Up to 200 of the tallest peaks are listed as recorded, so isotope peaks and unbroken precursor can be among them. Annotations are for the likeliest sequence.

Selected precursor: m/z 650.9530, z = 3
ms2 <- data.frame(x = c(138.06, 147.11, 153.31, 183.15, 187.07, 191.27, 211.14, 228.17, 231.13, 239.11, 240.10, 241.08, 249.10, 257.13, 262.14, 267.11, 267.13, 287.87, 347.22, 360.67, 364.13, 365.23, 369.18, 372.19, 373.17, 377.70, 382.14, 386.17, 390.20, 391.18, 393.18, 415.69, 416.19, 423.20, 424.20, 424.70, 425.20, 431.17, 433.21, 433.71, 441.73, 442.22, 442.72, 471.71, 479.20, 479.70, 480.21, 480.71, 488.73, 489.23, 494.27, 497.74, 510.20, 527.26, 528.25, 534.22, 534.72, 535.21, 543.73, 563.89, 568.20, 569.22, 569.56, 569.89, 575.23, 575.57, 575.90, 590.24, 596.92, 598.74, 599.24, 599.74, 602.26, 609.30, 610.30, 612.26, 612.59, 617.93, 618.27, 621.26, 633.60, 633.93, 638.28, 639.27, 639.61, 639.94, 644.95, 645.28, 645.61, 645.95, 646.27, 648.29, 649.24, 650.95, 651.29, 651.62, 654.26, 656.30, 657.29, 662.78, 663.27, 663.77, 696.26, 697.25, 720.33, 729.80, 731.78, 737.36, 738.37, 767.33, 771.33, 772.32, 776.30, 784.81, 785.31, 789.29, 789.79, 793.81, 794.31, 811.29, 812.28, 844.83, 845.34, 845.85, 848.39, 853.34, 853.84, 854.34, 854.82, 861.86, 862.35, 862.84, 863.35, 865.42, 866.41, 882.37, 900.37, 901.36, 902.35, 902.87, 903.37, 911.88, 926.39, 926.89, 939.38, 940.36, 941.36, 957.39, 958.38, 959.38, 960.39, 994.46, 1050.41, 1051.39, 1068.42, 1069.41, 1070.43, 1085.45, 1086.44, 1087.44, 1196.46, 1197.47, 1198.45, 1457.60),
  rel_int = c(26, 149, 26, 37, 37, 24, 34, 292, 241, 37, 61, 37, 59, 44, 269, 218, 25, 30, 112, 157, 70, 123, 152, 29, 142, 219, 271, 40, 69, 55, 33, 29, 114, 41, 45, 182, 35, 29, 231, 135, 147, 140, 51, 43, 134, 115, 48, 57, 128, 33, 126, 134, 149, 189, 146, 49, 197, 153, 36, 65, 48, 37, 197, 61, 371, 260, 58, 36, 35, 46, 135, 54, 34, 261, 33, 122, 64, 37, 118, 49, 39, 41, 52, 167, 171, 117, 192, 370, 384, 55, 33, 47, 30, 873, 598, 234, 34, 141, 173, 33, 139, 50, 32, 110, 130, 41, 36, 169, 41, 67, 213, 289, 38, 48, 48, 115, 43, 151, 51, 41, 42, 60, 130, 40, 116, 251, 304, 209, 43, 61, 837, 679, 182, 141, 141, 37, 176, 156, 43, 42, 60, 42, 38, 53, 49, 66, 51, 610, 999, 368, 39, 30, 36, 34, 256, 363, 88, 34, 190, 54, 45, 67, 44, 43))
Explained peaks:
- y(1), 147.11
- y(2), 262.14
- y(3), 390.20
- y(4), 527.26
- y(5), 656.30
- y(6), 771.33
- y(6)^2+, 386.17
- y(7), 900.37
- y(8), 957.39
- y(8)^2+, 479.20
- y(9), 1086.44
- y(9)^2+, 543.73
- y(12), 1457.60
- y(13)^2+, 793.81
- y(14)^2+, 862.35
- y(14)^3+, 575.23
- y(15)^2+, 926.39
- y(15)^3+, 617.93
- b(2), 228.17
- b(3), 365.23
- b(4), 494.27
- b(5), 609.30
- b(6), 737.36
- b(6)^2+, 369.18
- b(7), 865.42
- b(7)^2+, 433.21
- b(8), 994.46
- b(8)^2+, 497.74
- b(11)^2+, 648.29
- b(15)^2+, 902.87
- y(3)-18, 372.19
- y(3)-17, 373.17
- y(5)-18, 638.28
- y(5)-17, 639.27
- y(7)-18, 882.37
- y(8)-18, 939.38
- y(8)-17, 940.36
- y(9)-18, 1068.42
- y(9)-17, 1069.41
- y(9)-18^2+, 534.72
- y(9)-17^2+, 535.21
- y(10)-17, 1197.47
- y(10)-18^2+, 598.74
- y(10)-17^2+, 599.24
- y(11)-18^2+, 662.78
- y(11)-17^2+, 663.27
- y(13)-18^2+, 784.81
- y(14)-18^2+, 853.34
- y(14)-17^2+, 853.84
- b(2)-17, 211.14
- b(3)-18, 347.22
- b(6)-17, 720.33
- b(6)-17^2+, 360.67
- b(7)-17, 848.39
- b(7)-18^2+, 424.20
- b(7)-17^2+, 424.70
- b(8)-18^2+, 488.73
- b(13)-18^2+, 772.32
- precursor-18^3+, 644.95
- precursor-17^3+, 645.28
- precursor^3+, 650.95
- internal Q[Deamidated]G, 187.07
- internal HE-28, 239.11
- internal HE-18, 249.10
- internal QQ, 257.13
- internal HE, 267.11
- internal HED-18, 364.13
- internal HED, 382.14
- internal HEDQ, 510.20
- b(8)-18^2+ M+1, 489.23
- y(14)^3+ M+1, 575.57
- y(14)^3+ M+2, 575.90
- y(10)-17^2+ M+1, 599.74
- b(5) M+1, 610.30
- precursor-17^3+ M+1, 645.61
- precursor-17^3+ M+2, 645.95
- precursor^3+ M+1, 651.29
- precursor^3+ M+2, 651.62
- y(11)-17^2+ M+1, 663.77
- b(6) M+1, 738.37
- y(13)-18^2+ M+1, 785.31
- y(13)^2+ M+1, 794.31
- y(14)-17^2+ M+1, 854.34
- y(14)^2+ M+1, 862.84
- y(14)^2+ M+2, 863.35
- b(15)^2+ M+1, 903.37
- y(15)^2+ M+1, 926.89
- y(8)-17 M+1, 941.36
- y(9) M+1, 1087.44
Best candidate: VKHEDQQQ[Deamidated]GEDEHQDK, almost certain, 98%
Modifications: deamidation on Q8 | Source protein: Beta-casein (CSN2, P05814) | Protein positions: 39-54 | Organism: Homo sapiens

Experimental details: This one is from Homo sapiens. Sample conditions: material: breast milk. Enzymatic digestion was performed using trypsin. Fragmented using HCD.